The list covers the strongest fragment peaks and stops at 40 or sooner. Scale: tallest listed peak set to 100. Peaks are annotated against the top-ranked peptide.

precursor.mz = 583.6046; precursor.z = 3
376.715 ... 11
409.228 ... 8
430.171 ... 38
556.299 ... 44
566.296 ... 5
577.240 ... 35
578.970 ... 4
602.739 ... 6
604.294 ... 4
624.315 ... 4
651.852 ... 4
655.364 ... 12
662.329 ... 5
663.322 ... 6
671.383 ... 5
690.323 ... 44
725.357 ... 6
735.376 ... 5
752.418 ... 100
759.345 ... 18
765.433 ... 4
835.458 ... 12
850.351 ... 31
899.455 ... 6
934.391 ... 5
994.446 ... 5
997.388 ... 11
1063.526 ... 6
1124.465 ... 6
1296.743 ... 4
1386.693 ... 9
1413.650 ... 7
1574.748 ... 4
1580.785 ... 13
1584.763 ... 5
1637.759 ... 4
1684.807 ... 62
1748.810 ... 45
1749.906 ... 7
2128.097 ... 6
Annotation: {"409.228": "y3 +HPR", "556.299": "y4 +F", "655.364": "y5 +V", "752.418": "y6 +P", "376.715": "y6 2+", "899.455": "y7 +M[+15.9949]", "430.171": "b4", "577.240": "b5 +F", "690.323": "b6 +L", "850.351": "b7 +C[+57.0215]", "997.388": "b8 +M[+15.9949]", "835.458": "y7-CH4SO", "662.329": "a6", "1748.810": "p"}
Likeliest peptide: QGFD[-18.0106]FLC[+57.0215]M[+15.9949]PVFHPR (confidence 0.80) / anything else (confidence 0.20)
Measured neutral mass: 1747.792 Da

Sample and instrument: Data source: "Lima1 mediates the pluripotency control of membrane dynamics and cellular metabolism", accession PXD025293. The sample originates from Mus musculus. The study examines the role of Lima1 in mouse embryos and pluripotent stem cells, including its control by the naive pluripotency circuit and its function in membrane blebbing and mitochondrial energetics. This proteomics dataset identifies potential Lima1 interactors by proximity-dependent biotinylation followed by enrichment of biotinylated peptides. Experimental condition: treatment: proximity-dependent biotinylation of Lima1 interactors; extract: anti-biotin antibody enrichment of biotinylated peptides. Cleaved with trypsin. Which instrument? timsTOF Pro. Processing: isotope clusters collapsed and converted to charge 1; other peaks left as measured.